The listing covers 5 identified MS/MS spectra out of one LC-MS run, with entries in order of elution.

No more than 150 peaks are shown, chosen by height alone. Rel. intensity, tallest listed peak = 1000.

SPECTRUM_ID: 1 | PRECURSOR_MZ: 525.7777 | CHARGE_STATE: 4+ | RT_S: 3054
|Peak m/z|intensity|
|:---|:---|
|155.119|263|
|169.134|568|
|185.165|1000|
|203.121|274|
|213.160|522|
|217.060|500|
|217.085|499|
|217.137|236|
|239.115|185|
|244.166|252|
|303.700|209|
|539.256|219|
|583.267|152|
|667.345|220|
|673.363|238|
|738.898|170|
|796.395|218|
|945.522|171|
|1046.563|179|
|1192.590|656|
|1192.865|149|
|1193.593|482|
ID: LVIMVTHNPDLAEKYSNR
Probability correct: 90%
Also possible: -
PTMs: none
Precursor mass error: -0.8 ppm
Bond coverage: 5 of 17
Measured neutral mass: 2099.082 Da
Order not fixed by the main ion series: L1-V2, I3-N8, P9-A12, Y15-R18
Labelled peaks: 185.165 a2, 213.160 b2, 239.115 int. TH, 539.256 y4, 667.345 y5, 796.395 y6, 1192.590 y10, 1193.593 y10+i

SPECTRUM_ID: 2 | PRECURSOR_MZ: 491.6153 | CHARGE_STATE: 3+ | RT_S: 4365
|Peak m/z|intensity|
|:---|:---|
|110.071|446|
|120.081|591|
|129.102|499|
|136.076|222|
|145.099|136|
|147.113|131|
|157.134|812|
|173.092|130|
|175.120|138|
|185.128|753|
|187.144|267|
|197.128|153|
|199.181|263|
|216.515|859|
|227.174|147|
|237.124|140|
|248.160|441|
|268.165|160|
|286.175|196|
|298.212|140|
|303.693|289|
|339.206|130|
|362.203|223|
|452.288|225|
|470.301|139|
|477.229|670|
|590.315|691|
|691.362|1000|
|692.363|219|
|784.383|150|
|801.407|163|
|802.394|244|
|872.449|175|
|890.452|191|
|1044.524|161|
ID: LAIITAAQTLDNTK
Probability correct: 99%
Also possible: -
PTMs: none
Precursor mass error: -0.4 ppm
Bond coverage: 9 of 13
Source protein: Phosphate acetyltransferase (pta, A0AAX1K515)
Measured neutral mass: 1471.824 Da
Order not fixed by the main ion series: L1-A2, I4-A6, A7-Q8
Labelled peaks: 129.102 y1-18, 147.113 y1, 157.134 a2, 173.092 y3-17^2, 185.128 b2, 199.181 int. II-28, 227.174 int. II, 248.160 y2, 268.165 int. ITA-18, 286.175 int. ITA, 298.212 b3, 362.203 y3, 477.229 y4, 590.315 y5, 691.362 y6, 692.363 y6+i, 801.407 y7-18, 802.394 y7-17, 872.449 y8-18, 890.452 y8, 1044.524 y10-18

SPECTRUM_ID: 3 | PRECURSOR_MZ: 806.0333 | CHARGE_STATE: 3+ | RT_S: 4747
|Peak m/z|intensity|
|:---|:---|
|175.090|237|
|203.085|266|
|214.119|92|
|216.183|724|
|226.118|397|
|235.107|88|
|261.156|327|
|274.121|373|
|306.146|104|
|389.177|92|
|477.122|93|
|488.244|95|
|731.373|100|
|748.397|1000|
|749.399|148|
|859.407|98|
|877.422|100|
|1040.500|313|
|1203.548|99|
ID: MAAAYAAFSNGGTYYEPQYVNK
Probability correct: 90%
Also possible: -
PTMs: none
Precursor mass error: -2.5 ppm
Bond coverage: 5 of 21
Source protein: Penicillin-binding protein PBP1A (pbp1a, A0AAX1K0V0)
Measured neutral mass: 2415.078 Da
Order not fixed by the main ion series: M1-A2, A4-Y14, Y15-E16, P17-V20, N21-K22
Labelled peaks: 175.090 a2, 203.085 b2, 214.119 int. VN, 226.118 int. PQ, 235.107 int. AY, 261.156 y2, 274.121 b3, 306.146 int. AAY, 731.373 y6-17, 748.397 y6, 749.399 y6+i, 1040.500 y8

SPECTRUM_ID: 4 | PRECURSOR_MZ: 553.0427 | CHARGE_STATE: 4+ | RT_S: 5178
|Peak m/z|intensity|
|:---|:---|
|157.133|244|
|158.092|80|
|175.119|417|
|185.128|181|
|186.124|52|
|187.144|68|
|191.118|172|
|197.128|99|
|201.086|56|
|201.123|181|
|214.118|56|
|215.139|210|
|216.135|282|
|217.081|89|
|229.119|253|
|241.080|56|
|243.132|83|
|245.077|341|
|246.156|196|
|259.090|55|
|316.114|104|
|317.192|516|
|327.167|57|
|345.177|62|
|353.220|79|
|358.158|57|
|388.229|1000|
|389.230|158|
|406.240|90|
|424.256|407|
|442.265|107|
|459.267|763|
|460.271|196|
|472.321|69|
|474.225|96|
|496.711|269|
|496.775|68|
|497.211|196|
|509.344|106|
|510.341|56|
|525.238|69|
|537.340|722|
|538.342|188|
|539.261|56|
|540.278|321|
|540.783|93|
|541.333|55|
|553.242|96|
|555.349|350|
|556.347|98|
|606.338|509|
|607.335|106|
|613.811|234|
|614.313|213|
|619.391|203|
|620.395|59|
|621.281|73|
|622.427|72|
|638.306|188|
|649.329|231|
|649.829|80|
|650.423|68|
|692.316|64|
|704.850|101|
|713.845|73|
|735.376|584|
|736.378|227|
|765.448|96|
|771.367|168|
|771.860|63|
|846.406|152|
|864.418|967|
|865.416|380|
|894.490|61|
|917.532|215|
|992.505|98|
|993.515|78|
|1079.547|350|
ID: ELKAIIDEAFSKEEFAAAAR
Probability correct: 99%
Also possible: -
PTMs: none
Precursor mass error: -0.4 ppm
Bond coverage: 17 of 19
Source protein: L-lactate dehydrogenase (ldh, P26283)
Measured neutral mass: 2208.142 Da
Order not fixed by the main ion series: E1-L2, K3-A4
Labelled peaks: 157.133 int. AI-28, 158.092 y1-17, 175.119 y1, 185.128 int. AI, 201.086 int. EA, 201.123 int. ID-28, 214.118 int. AAA, 215.139 a2, 216.135 int. SK, 217.081 int. DE-28, 229.119 int. ID, 241.080 int. EE-18, 243.132 b2, 245.077 int. DE, 246.156 y2, 259.090 int. EE, 316.114 int. DEA, 317.192 y3, 327.167 int. SKE-18, 345.177 int. SKE, 353.220 b3-18, 358.158 int. IDE, 388.229 y4, 389.230 y4+i, 424.256 b4-18, 442.265 b4, 459.267 y5, 460.271 y5+i, 537.340 b5-18, 538.342 b5-18+i, 540.278 y10^2, 540.783 y10^2+i, 555.349 b5, 556.347 b5+i, 606.338 y6, 613.811 y11^2, 614.313 y11^2+i, 649.329 y12^2, 649.829 y12^2+i, 650.423 b6-18, 704.850 y13-18^2, 713.845 y13^2, 735.376 y7, 736.378 y7+i, 765.448 b7-18, 771.367 y14^2, 846.406 y8-18, 864.418 y8, 865.416 y8+i, 894.490 b8-18, 992.505 y9, 993.515 y9+i, 1079.547 y10

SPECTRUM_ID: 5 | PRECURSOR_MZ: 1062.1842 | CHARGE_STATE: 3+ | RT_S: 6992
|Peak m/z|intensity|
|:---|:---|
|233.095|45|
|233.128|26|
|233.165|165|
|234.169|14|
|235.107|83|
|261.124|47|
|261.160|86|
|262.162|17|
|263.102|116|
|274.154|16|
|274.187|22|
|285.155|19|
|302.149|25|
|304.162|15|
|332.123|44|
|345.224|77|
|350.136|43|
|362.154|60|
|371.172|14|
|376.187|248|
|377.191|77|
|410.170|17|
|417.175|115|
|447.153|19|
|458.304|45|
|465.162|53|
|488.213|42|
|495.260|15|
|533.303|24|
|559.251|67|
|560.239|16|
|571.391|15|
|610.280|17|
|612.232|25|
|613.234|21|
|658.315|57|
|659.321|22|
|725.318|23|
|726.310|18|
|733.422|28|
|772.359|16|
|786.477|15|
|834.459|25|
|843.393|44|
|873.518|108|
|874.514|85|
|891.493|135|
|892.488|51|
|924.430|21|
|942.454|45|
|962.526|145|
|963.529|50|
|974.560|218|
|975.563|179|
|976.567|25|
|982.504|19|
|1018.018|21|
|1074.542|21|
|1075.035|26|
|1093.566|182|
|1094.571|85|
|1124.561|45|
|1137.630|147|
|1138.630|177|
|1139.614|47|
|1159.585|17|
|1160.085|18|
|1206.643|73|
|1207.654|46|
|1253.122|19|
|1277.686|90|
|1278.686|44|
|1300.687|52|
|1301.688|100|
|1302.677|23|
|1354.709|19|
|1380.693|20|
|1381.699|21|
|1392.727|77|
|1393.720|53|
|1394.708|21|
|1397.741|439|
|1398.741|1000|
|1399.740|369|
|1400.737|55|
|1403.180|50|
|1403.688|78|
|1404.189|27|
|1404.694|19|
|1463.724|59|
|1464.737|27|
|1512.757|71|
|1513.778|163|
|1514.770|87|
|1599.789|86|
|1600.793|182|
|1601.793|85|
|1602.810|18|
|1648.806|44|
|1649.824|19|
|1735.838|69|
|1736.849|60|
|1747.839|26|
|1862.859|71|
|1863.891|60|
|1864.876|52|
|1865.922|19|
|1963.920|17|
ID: MTFPGFDAAVNAVQSGQADALMAGTTVTKER
Probability correct: 99%
Also possible: -
PTMs: none
Precursor mass error: -0.7 ppm
Bond coverage: 18 of 30
Source protein: ABC transporter substrate-binding protein/permease (IGS65_004085, A0AAX1K5A2)
Measured neutral mass: 3183.531 Da
Order not fixed by the main ion series: M1-T2, P4-A8, A9-V10, N11-V13, G16-Q17, T26-V27, T28-K29, E30-R31
Labelled peaks: 233.095 b2, 285.155 int. AVN, 302.149 int. FPG, 304.162 y2, 362.154 b3-18, 417.175 int. PGFD, 488.213 int. PGFDA, 533.303 y4, 559.251 int. PGFDAA, 733.422 y6, 834.459 y7, 891.493 y8, 962.526 y9, 963.529 y9+i, 1074.542 y21^2, 1075.035 y21^2+i, 1093.566 y10, 1094.571 y10+i, 1159.585 y23^2, 1160.085 y23^2+i, 1206.643 y11, 1207.654 y11+i, 1277.686 y12, 1278.686 y12+i, 1392.727 y13, 1393.720 y13+i, 1403.180 y28^2, 1403.688 y28^2+i, 1404.189 y28^2+2i, 1404.694 y28^2+3i, 1463.724 y14, 1464.737 y14+i, 1648.806 y16, 1735.838 y17, 1736.849 y17+i, 1863.891 y18
Probably co-isolated: IFDFSDPYYTSNTLLAVR, charge 2, m/z 1061.53; its peaks: 261.160 b2, 274.187 y2, 345.224 y3, 376.187 b3, 571.391 y5, 725.318 b6, 786.477 y7, 873.518 y8, 974.560 y9, 1137.630 y10, 1300.687 y11, 1397.741 y12, 1512.757 y13, 1599.789 y14

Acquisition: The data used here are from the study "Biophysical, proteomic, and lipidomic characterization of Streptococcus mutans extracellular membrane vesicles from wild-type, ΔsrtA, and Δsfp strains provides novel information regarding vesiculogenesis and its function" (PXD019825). Sample: Streptococcus mutans serotype C. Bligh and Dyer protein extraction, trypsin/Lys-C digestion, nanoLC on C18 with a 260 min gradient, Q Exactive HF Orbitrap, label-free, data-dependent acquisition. Recorded for this sample: material: cytoplasmic membrane; medium: Terleckyj defined medium; genotype: sfp deletion. Digestion was done with trypsin. Note that the instrument was Q Exactive HF.